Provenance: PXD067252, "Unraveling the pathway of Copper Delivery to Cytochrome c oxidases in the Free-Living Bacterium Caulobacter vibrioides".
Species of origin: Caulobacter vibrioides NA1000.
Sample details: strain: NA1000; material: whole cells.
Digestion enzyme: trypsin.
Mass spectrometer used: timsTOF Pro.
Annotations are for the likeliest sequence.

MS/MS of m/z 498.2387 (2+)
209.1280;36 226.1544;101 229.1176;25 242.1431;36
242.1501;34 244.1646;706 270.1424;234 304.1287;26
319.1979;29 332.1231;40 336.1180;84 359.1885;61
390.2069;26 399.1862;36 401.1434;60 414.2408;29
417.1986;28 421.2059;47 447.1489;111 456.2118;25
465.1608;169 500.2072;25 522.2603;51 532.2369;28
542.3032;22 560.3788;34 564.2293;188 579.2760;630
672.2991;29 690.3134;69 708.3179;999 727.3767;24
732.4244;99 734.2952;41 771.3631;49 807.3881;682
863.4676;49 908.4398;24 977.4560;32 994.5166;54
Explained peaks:
244.1646	y2+ +PK
359.1885	y3+ +D
522.2603	y4+ +Y
579.2760	y5+ +G
708.3179	y6+ +E
807.3881	y7+ +V
908.4398	y8+ +T
417.1986	b4+
226.1544	y2-H2O+
690.3134	y6-H2O+
270.1424	b3-H2O+
399.1862	b4-H2O+
456.2118	b5-H2O+
734.2952	b7-H2O+
229.1176	int(VE)
336.1180	int(GYD)
465.1608	int(EGYD)
Match: STVEGYDPK
Est. probability: 99%
Lower-ranked matches: n/a
Modified residues: none
Chemical formula: C43H66N10O17
Calculated monoisotopic mass: 994.4607 Da
Precursor error: +2.1 ppm
Matched intensity: 78%
Cleavages seen: 7 of 8
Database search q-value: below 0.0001
From protein: NADH-quinone oxidoreductase subunit B (nuoB, B8GWV5)
Taxon: Caulobacter vibrioides